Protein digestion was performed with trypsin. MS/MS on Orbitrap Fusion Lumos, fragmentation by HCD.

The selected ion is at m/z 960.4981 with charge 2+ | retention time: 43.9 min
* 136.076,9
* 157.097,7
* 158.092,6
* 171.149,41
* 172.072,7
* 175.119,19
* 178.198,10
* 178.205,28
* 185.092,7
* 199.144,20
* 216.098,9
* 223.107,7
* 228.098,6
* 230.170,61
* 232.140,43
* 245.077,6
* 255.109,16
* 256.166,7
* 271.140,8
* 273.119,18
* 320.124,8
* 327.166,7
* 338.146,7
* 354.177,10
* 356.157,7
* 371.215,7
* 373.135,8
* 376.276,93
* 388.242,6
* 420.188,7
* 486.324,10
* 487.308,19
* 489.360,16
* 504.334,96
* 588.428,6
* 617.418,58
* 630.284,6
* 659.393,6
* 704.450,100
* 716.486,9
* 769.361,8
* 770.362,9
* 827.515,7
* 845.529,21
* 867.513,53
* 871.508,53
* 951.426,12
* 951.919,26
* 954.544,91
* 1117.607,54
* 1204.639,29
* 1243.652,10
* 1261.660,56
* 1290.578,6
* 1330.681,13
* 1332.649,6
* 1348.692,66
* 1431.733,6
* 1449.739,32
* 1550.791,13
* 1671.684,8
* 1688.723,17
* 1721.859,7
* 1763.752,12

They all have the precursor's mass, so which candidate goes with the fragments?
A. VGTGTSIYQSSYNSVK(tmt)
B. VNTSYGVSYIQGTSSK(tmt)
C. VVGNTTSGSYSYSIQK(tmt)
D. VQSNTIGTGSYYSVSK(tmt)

C = VVGNTTSGSYSYSIQK(tmt).

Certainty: high, 99%
Fragment matches:
136.076,immonium Y
157.097,internal VG
171.149,a2
172.072,internal GN
199.144,b2
216.098,internal NT
230.170,whole tag
255.109,internal GNT-H2O
256.166,b3
271.140,internal VGN
273.119,internal GNT
376.276,y1
486.324,y2-H2O
487.308,y2-NH3
504.334,y2
617.418,y3
704.450,y4
867.513,y5
954.544,y6
1117.607,y7
1204.639,y8
1243.652,y9-H2O
1261.660,y9
1330.681,y10-H2O
1348.692,y10
1431.733,y11-H2O
1449.739,y11
1550.791,y12
1721.859,y14